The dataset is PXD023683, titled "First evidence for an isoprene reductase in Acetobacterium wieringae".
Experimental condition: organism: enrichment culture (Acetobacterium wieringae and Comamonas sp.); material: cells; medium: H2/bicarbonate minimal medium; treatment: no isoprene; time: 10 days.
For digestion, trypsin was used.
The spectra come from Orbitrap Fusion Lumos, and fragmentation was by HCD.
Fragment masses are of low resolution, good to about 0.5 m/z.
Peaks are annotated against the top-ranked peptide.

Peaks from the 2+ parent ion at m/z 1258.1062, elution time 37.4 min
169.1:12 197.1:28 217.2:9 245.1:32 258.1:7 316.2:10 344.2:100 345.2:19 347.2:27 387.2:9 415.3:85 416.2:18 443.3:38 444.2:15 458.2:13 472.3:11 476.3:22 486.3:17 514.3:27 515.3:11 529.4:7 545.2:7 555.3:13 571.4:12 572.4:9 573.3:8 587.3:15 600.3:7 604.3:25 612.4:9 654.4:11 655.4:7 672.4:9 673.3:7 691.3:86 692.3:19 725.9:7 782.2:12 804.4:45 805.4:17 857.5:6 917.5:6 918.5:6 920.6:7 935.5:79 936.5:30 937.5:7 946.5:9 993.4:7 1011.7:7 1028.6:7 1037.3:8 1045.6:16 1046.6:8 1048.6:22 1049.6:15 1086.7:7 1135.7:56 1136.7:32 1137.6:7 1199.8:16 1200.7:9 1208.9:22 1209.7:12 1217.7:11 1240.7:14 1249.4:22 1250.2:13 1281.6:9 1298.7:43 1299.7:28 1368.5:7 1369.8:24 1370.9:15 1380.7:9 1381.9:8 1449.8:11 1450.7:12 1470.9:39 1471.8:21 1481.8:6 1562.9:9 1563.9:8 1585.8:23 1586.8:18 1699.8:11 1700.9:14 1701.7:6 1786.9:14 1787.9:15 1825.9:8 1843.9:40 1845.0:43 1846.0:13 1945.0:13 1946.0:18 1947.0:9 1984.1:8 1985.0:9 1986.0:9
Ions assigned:
y3 +AEK	347.2
y4 +E	476.3
y5 +Q	604.3
y6 +S	691.3
y7 +L	804.4
y8 +M	935.5
y9 +I	1048.6
y10 +S	1135.7
y11 +Y	1298.7
y12 +A	1369.8
y13 +T	1470.9
y14 +D	1585.8
y15 +N	1699.8
y16 +S	1786.9
y17 +G	1843.9
y18 +T	1945.0
y21++ +VAG	1086.7
y23++ +PF	1208.9
b2 +VP	197.1
b3 +F	344.2
b4 +V	443.3
b5 +A	514.3
b6 +G	571.4
b7 +T	672.4
b11	1045.6
b13 +TA	1217.7
b14 +Y	1380.7
y2-H2O	258.1
y4-H2O	458.2
y5-NH3	587.3
y8-H2O	917.5
y11-NH3	1281.6
b7-H2O	654.4
b15-NH3	1450.7
b16-H2O	1562.9
a2	169.1
a3	316.2
a4	415.3
a5	486.3
prec-H2O++	1249.4
b4 isotope	444.2
b5 isotope	515.3
y6 isotope	692.3
y7 isotope	805.4
y8 isotope	936.5
b11 isotope	1046.6
y9 isotope	1049.6
y10 isotope	1136.7
y11 isotope	1299.7
y12 isotope	1370.9
b14 isotope	1381.9
y13 isotope	1471.8
y14 isotope	1586.8
y16 isotope	1787.9
y17 isotope	1845.0
y18 isotope	1946.0
Proposed peptide: VPFVAGTGSNDTAYSIMLSQEAEK
Confidence in the match: very high
Alternatives: none found
Elemental formula: C109H171N27O39S
Calculated mass: 2514.1948 Da
Precursor error: +1.2 ppm
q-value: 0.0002
Precursor neutral mass: 2514.198 Da
Residues whose order the peaks leave open: A22-K24